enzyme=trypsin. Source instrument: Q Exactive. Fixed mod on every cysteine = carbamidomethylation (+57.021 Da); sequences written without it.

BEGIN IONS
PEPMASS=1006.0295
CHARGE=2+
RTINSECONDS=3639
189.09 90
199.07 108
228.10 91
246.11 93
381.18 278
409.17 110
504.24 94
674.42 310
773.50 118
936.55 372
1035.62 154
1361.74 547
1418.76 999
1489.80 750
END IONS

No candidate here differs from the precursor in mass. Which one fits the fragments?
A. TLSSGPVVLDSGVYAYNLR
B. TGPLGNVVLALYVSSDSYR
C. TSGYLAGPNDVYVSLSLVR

C
The number of matched b and y ions is 0 for A, 1 for B and 10 for C.

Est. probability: 0.99
Labelled peaks: b2 at 189.09; b3-H2O at 228.10; b3 at 246.11; a4 at 381.18; b4 at 409.17; b5-H2O at 504.24; y6 at 674.42; y7 at 773.50; y8 at 936.55; y9 at 1035.62; y12 at 1361.74; y13 at 1418.76; y14 at 1489.80